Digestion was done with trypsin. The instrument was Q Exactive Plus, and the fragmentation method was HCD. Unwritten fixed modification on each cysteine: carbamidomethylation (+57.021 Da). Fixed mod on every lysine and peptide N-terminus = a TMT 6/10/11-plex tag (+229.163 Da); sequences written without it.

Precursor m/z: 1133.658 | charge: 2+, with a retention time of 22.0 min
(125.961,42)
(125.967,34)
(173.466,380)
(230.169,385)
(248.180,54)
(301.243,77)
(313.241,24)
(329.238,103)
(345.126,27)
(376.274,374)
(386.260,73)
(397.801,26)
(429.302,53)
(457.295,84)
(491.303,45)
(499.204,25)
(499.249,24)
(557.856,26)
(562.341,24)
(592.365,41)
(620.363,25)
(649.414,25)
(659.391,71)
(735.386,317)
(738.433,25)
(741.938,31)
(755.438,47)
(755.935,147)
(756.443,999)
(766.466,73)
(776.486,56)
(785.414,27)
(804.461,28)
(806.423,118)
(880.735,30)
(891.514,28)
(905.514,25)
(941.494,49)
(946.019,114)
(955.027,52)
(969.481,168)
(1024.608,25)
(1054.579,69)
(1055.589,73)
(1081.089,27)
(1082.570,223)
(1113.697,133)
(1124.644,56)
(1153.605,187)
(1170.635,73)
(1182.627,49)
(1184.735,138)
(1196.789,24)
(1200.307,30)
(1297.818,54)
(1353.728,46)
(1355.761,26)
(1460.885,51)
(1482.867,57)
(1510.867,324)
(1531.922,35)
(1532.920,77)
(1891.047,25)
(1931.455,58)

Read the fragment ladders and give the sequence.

Neutral mass 2265.301 Da (precursor m/z 1133.658, 2+).

y series, read from the C-terminus, beginning at water plus a proton (19.018):
y1 376.274: +357.256 = K(+229.16)
y2 491.303: +115.029 = D
y3 562.341: +71.038 = A
y4 659.391: +97.050 = P
y5 756.443: +97.052 = P
y6 1113.697: +357.254 = K(+229.16)
y7 1184.735: +71.038 = A
y8 1297.818: +113.083 = L/I
y9 1460.885: +163.067 = Y
y10 1531.922: +71.037 = A
MH+ - last y ion: 734.39 = an unresolved gap

For the b series, read from the N-terminus and start from a proton (1.007):
b1 329.238: +328.231 = V with the terminal +229.16
b2 386.260: +57.022 = G
b3 457.295: +71.035 = A
b4 620.363: +163.068 = Y
b5 735.386: +115.023 = D
b6 806.423: +71.037 = A
b7 969.481: +163.058 = Y
b8 1082.570: +113.089 = L/I
b9 1153.605: +71.035 = A
b10 1510.867: +357.262 = K(+229.16)
b? 1891.047: +380.180 = an unresolved gap
MH+ less water exceeds the last b ion by 357.25, corresponding to K(+229.16)

The peptide that matches is VGAYDAYLAKPPADK, with a calculated mass of 2265.298 Da. These steps cannot tell L from I.

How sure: secure, 99%
Fragment assignments: 376.274 = y1+, 491.303 = y2+, 562.341 = y3+, 659.391 = y4+, 756.443 = y5+, 1113.697 = y6+, 1184.735 = y7+, 1297.818 = y8+, 649.414 = y8++, 1460.885 = y9+, 1531.922 = y10+, 766.466 = y10++, 905.514 = y12++, 329.238 = b1+, 386.260 = b2+, 457.295 = b3+, 620.363 = b4+, 735.386 = b5+, 806.423 = b6+, 969.481 = b7+, 1082.570 = b8+, 1153.605 = b9+, 1510.867 = b10+, 755.935 = b10++, 804.461 = b11++, 1891.047 = b14+, 946.019 = b14++, 738.433 = y5-H2O+, 301.243 = a1+, 429.302 = a3+, 592.365 = a4+, 941.494 = a7+, 1054.579 = a8+, 1482.867 = a10+, 1124.644 = p-H2O++, 230.169 = tag ion, 1055.589 = a8+ isotope